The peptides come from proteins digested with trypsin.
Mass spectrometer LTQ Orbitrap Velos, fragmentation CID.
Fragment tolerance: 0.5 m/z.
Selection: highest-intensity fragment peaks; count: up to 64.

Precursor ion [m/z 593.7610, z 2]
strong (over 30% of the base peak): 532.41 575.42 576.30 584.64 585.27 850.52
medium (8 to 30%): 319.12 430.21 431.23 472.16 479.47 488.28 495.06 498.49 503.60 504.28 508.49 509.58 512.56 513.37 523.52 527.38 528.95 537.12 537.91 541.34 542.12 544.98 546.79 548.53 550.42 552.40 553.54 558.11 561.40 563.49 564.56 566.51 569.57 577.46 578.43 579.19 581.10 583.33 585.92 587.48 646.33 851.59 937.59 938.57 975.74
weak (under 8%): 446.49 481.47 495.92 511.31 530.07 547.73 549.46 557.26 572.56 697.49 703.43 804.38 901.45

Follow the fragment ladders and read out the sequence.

At charge 2+, a precursor m/z of 593.7610 gives a neutral mass of 1185.507 Da.

y ladder from the C-terminus, baseline water + proton = 19.018:
y? 541.34: +522.32 = a stretch of undetermined residues
y? 697.49: +156.15 = R
y? 901.45: +203.96 = a gap that may be C + T, or F + G, or G + M(+15.99) (this step gives no order)
From the last y ion to the whole peptide (MH+): 285.06 = a gap that may be E + R, or V + W (this step gives no order)

Reading from the N-terminal end, the b series starts at a proton (1.007):
b? 646.33: +645.32 = a stretch of undetermined residues
b? 703.43: +57.10 = G
b? 850.52: +147.09 = F
b? 937.59: +87.07 = S
The gap from the last b ion to the whole peptide (MH+, less water) is 230.91, which corresponds to a gap that may be C + K/Q (this step gives no order)

These steps get as far as [285.06 Da][203.96 Da]RGFS[230.91 Da], leaving the gaps open.

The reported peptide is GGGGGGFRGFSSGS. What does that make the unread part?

- GGGGG: calculated 285.107, observed 285.06
- GF: calculated 204.090, observed 203.96
- SGS: calculated 231.086, observed 230.91
Peptide mass: 1185.516 Da (calculated).

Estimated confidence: 99%
Annotated peaks: 508.49 y11²⁺, 537.12 y12²⁺, 541.34 y6, 584.64 precursor-H2O²⁺, 646.33 b8, 697.49 y7, 703.43 b9, 850.52 b10, 851.59 b10+i, 901.45 y9, 937.59 b11, 938.57 b11+i